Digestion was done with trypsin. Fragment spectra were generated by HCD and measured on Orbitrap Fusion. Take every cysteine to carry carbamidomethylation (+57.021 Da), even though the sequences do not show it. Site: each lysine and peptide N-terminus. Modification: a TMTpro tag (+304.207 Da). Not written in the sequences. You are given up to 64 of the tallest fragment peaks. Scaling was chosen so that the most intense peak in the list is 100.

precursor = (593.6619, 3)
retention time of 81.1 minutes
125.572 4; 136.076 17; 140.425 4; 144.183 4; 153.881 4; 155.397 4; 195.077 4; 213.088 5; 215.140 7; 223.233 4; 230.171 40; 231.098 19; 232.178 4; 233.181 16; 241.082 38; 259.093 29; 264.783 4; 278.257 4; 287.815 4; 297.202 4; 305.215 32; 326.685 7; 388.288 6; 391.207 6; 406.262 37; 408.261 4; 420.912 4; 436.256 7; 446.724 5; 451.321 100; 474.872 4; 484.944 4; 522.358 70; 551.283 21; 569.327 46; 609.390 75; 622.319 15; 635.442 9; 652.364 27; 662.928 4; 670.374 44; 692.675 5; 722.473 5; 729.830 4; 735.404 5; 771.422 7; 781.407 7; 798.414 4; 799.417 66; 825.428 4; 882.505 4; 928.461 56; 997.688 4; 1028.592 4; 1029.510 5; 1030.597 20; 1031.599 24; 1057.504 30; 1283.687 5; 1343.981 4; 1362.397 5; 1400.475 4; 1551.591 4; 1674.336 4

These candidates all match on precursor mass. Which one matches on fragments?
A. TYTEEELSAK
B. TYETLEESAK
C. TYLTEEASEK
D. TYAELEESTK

A

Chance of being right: 99%
Fragment ions: 136.076 = immonium Y, 213.088 = internal TE-H2O, 231.098 = internal TE, 241.082 = internal EE-H2O, 259.093 = internal EE, 305.215 = tag ion, 406.262 = b1, 451.321 = y1, 522.358 = y2, 569.327 = b2, 609.390 = y3, 652.364 = b3-H2O, 670.374 = b3, 722.473 = y4, 771.422 = a4, 781.407 = b4-H2O, 799.417 = b4, 928.461 = b5, 1029.510 = a6, 1057.504 = b6